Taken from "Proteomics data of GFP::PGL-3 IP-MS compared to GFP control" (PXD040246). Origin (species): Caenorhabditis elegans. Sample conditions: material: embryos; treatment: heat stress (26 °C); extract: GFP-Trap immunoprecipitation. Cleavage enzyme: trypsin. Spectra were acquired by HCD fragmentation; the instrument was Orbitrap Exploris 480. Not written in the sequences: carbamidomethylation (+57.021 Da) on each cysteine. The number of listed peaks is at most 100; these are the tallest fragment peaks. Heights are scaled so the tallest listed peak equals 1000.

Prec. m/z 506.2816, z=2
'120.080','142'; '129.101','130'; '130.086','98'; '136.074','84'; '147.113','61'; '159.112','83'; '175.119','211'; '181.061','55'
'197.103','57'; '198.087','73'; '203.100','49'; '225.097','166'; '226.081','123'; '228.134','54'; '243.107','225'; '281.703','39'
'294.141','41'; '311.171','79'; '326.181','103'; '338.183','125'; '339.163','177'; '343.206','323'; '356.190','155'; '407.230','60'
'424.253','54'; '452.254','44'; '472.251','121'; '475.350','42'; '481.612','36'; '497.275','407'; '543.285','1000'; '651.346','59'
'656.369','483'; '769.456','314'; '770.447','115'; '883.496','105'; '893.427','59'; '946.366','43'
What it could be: {"QNLIAEPAR": "very strong"}
Modifications: none | Chemical formula: C43H74N14O14 | Intensity explained: 75% | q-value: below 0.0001 | Measured neutral mass: 1010.549 Da | Residues whose order the peaks leave open: P7-A8
Peak labels: 175.119 -> y1 | 225.097 -> b2-H2O | 226.081 -> b2-NH3 | 228.134 -> int. NL | 243.107 -> b2 | 326.181 -> y3-NH3 | 338.183 -> b3-H2O | 339.163 -> b3-NH3 | 343.206 -> y3 | 356.190 -> b3 | 452.254 -> b4-NH3 | 472.251 -> y4 | 497.275 -> precursor-H2O++ | 543.285 -> y5 | 651.346 -> b6-H2O | 656.369 -> y6 | 769.456 -> y7 | 883.496 -> y8